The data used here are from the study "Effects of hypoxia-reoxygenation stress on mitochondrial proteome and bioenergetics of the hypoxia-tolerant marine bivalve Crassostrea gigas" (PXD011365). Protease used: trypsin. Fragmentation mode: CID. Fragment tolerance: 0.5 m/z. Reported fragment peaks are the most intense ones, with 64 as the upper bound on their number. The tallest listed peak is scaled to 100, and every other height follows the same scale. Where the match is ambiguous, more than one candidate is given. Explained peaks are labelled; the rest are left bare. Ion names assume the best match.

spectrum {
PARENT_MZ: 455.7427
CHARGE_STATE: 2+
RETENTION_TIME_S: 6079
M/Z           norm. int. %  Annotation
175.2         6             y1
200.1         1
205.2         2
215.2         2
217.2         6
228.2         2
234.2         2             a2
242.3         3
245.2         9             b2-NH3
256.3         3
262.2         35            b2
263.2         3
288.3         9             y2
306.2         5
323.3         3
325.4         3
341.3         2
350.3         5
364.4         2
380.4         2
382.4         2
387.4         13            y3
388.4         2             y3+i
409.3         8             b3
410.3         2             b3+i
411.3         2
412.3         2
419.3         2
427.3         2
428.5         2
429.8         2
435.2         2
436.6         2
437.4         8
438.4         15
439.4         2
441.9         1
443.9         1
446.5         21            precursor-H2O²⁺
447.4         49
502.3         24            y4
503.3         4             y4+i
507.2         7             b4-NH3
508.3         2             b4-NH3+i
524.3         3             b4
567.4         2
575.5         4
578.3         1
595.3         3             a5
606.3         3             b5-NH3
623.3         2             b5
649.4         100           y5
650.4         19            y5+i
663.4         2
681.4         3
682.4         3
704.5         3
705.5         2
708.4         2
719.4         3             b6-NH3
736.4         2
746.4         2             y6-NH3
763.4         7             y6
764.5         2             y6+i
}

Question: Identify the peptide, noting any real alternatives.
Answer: FNFDVLR (confidence 0.99)

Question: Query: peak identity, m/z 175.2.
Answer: That peak, m/z 175.2, is y1: the last residue (R), charge 1+.

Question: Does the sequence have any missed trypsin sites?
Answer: No.